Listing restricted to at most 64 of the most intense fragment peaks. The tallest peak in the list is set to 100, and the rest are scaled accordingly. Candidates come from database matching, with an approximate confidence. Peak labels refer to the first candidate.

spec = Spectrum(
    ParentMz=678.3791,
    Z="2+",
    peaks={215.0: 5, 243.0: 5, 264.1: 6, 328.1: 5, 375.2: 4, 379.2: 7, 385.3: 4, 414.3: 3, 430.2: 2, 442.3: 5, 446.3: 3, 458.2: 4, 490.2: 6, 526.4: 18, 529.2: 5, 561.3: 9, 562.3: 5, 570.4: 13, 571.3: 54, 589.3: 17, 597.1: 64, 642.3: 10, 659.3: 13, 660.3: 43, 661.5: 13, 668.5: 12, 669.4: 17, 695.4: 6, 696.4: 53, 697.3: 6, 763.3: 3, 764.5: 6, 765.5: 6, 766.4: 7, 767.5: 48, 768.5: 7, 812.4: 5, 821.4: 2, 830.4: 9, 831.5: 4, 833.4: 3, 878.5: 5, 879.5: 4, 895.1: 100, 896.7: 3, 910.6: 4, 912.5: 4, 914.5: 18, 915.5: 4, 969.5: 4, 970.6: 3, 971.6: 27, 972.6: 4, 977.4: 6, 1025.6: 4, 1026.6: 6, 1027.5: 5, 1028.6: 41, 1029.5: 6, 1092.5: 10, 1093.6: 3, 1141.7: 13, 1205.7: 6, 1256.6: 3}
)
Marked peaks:
- 264.1: y2 +LK(+4)
- 379.2: y3 +D
- 526.4: y4 +F
- 696.4: y6 +GL
- 767.5: y7 +A
- 914.5: y8 +F
- 971.6: y9 +G
- 1028.6: y10 +G
- 1141.7: y11 +L
- 215.0: b2 +VD
- 328.1: b3 +L
- 385.3: b4 +G
- 442.3: b5 +G
- 589.3: b6 +F
- 660.3: b7 +A
- 830.4: b9 +GL
- 977.4: b10 +F
- 1092.5: b11 +D
- 1205.7: b12 +L
- 642.3: b7-H2O
- 812.4: b9-H2O
- 414.3: a5
- 561.3: a6
- 571.3: y11^2+ or b6-H2O
- 669.4: p-H2O^2+
- 661.5: b7 isotope
- 697.3: y6 isotope
- 768.5: y7 isotope
- 831.5: b9 isotope
- 915.5: y8 isotope
- 972.6: y9 isotope
- 1029.5: y10 isotope
- 1093.6: b11 isotope
Leading candidate: VDLGGFAGLFDLK(+4) (near certain)
Modified residues: a SILAC label on K13
Calculated monoisotopic mass: 1354.7435 Da
Mass error: +0.1 ppm
Share of listed intensity explained: 61%
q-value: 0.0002
Species: Homo sapiens
Measured neutral mass: 1354.744 Da
Order not fixed by the main ion series: V1-D2, G8-L9

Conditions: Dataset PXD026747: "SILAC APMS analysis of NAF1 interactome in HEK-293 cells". Species sampled: Homo sapiens. Sample conditions: strain: Flp-In T-REx 293; material: cells; time: 3 h induction. Proteolytic enzyme: trypsin. MS/MS acquired on LTQ Orbitrap Elite. MS2 resolution: low (0.5 m/z tolerance).